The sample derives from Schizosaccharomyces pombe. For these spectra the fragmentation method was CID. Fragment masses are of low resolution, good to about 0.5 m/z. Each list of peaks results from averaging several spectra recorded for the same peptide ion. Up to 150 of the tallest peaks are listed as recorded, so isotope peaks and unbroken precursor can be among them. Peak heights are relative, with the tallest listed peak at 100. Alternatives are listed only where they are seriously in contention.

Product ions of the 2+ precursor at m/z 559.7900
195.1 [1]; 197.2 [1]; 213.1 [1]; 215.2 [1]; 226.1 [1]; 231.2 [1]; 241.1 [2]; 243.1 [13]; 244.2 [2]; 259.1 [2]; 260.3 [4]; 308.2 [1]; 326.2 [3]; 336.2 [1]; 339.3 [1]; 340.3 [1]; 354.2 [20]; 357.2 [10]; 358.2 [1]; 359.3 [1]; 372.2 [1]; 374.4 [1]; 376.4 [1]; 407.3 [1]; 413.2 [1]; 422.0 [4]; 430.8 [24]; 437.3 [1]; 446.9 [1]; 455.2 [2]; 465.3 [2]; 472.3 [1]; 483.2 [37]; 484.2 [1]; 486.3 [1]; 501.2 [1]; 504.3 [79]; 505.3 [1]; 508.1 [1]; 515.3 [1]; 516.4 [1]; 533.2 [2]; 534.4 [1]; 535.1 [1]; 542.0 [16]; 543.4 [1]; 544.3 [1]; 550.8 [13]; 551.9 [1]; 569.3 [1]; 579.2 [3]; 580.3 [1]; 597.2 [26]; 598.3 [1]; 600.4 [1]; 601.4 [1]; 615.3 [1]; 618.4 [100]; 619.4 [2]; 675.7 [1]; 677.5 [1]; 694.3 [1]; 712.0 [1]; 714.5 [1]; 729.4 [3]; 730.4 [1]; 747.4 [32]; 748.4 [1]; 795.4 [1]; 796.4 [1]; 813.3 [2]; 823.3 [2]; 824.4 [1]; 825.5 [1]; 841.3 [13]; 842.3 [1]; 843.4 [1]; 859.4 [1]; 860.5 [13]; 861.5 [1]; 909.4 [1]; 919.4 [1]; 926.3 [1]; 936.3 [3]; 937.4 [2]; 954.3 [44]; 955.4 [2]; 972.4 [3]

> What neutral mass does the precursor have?
Take the m/z, subtract 1.00728, multiply what remains by 2, and you get 1117.565 Da.

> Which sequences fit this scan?
EELENPFLK (near certain, 99%)

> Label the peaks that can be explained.
y2 (260.3); y4 (504.3); y5 (618.4); y6 (747.4); y7 (860.5); y7^2+ (430.8); b2 (259.1); b8 (972.4); y2-NH3 (243.1); y6-H2O (729.4); b2-H2O (241.1); b3-H2O (354.2); b4-H2O (483.2); b5-H2O (597.2); b7-H2O (841.3); precursor-H2O^2+ (550.8); b4-H2O M+1 (484.2); y4 M+1 (505.3); b5-H2O M+1 (598.3); y5 M+1 (619.4); y6 M+1 (748.4); b7-H2O M+1 (842.3); y7 M+1 (861.5)

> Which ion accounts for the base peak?
m/z: 618.4 | Ion: y5 | Description: the last 5 residues (NPFLK), charge 1+

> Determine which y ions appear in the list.
y2, y4, y5, y6 and y7.

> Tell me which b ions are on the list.
b2 and b8.

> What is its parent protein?
Plasma membrane ATPase 1 (pma1, P09627), residues 105 to 113.